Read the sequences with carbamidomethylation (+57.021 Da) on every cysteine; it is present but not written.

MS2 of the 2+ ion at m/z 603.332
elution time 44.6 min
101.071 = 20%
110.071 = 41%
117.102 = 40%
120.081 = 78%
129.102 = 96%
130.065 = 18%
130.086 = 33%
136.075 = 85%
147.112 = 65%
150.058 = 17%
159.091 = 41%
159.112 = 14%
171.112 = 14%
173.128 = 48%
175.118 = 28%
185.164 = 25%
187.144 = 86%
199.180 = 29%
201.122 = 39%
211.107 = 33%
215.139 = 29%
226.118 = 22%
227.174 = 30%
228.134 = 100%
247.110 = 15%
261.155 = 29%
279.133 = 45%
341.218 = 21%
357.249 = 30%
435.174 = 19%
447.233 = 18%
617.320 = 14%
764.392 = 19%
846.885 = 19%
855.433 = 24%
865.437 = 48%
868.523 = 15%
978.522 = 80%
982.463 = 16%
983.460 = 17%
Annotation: immonium Q at 101.071; immonium F at 120.081; y1 at 175.118; b2-NH3 at 211.107; b2 at 228.134; b3 at 341.218; y5 at 617.320; y6 at 764.392; y7 at 865.437; y8 at 978.522
Match: VQLTFDDVIR, probability 99%
Elemental formula: C54H88N14O17 | Calculated monoisotopic mass: 1204.6452 Da | Share of listed intensity explained: 30% | Observed mass: 1204.649 Da | Stretches of unproven order: V1-Q2, D6-I9

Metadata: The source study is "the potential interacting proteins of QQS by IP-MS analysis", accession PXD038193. Organism: Arabidopsis thaliana. Sample details: material: anthers; time: flower stage 12-15; genotype: QQS overexpression (35S:QQS-Flag); extract: anti-FLAG immunoprecipitation. Cleaved with trypsin. Precursors were fragmented using HCD; instrument: LTQ.